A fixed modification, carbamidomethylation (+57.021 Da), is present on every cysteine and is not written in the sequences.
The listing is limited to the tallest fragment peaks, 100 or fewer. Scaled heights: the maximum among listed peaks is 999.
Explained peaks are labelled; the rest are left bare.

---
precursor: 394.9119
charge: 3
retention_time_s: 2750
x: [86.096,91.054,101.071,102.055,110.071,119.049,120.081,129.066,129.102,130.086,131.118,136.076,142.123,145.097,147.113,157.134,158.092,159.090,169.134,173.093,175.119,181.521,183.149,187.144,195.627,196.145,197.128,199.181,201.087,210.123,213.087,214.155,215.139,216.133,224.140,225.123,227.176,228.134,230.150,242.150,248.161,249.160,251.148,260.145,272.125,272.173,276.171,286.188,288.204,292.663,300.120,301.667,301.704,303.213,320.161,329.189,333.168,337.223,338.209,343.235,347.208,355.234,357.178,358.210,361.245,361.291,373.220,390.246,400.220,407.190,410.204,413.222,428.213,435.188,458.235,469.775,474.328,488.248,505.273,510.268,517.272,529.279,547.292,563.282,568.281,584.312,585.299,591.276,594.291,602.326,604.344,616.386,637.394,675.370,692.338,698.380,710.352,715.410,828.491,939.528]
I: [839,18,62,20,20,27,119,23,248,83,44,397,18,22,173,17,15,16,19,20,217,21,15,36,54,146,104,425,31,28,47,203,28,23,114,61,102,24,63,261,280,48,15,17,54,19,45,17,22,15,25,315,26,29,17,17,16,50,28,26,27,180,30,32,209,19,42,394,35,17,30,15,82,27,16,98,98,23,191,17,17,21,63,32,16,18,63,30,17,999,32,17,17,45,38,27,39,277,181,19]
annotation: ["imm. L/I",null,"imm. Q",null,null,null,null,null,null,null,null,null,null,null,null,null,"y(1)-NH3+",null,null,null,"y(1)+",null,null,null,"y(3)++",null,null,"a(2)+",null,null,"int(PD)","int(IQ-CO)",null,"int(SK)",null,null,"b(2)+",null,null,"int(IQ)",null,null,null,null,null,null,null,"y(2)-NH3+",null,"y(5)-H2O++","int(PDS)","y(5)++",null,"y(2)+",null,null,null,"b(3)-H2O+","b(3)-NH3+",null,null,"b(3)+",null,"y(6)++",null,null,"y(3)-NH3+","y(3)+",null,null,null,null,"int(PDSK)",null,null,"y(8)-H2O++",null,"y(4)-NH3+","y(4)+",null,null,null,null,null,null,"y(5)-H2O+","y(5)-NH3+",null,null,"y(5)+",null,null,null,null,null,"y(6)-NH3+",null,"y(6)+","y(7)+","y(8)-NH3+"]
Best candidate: IIQLLPDSKR, 99%
PTMs: none; Chemical formula: C53H95N15O15; Calculated monoisotopic mass: 1181.7132 Da; Explained intensity: 61%; Bond coverage: 8 of 9; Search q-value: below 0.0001; Measured neutral mass: 1181.714 Da; Residues whose order the peaks leave open: none

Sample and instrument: This sample is of Toxoplasma gondii ME49 origin. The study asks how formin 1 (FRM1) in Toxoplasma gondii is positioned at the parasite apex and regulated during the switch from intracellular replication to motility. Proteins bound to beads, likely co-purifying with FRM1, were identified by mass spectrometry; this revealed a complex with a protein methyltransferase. Recorded for this sample: strain: ME49; extract: in-gel tryptic digest. Digestion of the proteins employed trypsin. Tandem mass spectra were obtained on Orbitrap Eclipse.